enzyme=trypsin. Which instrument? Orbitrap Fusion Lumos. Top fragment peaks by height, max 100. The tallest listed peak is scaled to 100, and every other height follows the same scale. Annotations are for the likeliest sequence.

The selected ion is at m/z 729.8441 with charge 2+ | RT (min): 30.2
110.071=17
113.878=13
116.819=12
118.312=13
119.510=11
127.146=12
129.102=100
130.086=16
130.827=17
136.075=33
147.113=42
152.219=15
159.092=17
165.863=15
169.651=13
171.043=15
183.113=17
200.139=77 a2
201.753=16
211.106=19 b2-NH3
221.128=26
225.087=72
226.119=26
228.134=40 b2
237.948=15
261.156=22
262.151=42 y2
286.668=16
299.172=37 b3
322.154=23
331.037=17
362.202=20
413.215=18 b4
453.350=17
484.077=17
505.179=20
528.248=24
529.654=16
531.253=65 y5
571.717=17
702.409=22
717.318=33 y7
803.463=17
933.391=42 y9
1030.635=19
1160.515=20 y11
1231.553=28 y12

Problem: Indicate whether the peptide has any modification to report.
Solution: No, none.

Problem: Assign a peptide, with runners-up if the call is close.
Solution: NIANITDADGPDSR (confident, 99%)

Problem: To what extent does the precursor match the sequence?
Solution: theoretical_mz=729.8446; error=-0.7 ppm.

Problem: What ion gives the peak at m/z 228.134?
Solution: Peak at m/z 228.134, assigned b2: the first 2 residues (NI), charge 1+.

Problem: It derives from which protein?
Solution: Outer membrane protein beta-barrel domain-containing protein (CTM62_11425, A0A2D3L9X3), residues 35 to 48.

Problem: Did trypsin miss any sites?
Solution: There are none.